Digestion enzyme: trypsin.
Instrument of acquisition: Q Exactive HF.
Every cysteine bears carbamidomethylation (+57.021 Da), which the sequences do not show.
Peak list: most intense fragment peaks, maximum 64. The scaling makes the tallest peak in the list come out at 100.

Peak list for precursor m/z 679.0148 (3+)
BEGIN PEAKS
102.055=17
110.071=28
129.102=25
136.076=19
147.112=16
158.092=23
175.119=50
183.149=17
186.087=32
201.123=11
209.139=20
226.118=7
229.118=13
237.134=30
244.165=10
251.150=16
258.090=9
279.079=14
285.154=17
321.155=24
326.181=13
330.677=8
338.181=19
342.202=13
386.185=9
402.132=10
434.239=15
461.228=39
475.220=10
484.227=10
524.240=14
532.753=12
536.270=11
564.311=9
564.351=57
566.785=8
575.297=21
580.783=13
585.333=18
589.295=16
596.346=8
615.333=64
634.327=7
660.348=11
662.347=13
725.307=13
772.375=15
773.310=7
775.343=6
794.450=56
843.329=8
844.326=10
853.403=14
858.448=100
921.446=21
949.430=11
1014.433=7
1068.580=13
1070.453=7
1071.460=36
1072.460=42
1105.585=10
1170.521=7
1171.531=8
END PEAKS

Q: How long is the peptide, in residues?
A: A total of 17 residues.

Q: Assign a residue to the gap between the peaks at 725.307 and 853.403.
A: For a gap of 128.096, the match is lysine (K), with residue mass 128.095.

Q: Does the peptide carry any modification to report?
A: Affirmative: oxidation on M15.

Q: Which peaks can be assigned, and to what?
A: 102.055 E immonium; 110.071 H immonium; 158.092 y1-NH3; 175.119 y1; 209.139 a2; 237.134 b2; 330.677 y5++; 338.181 a3; 475.220 b8-H2O++; 484.227 b8++; 524.240 b9-NH3++; 532.753 b9++; 580.783 b10-NH3++; 589.295 b10++; 596.346 y5-CH4SO; 660.348 y5; 725.307 b6; 794.450 y7-CH4SO; 853.403 b7; 858.448 y7; 949.430 b8-H2O; 1068.580 y9

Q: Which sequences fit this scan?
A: HVETEEKNPLPTPQM[Oxidation]LR (99%)

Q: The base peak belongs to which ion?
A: Ion: y7. m/z: 858.448. Corresponds to the last 7 residues (PTPQMLR), charge 1+.

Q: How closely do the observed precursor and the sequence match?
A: Calculation gives m/z 679.0141, hence an error of +1.1 ppm.

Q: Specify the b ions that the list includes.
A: b2, b6, b7, b8, b9 and b10.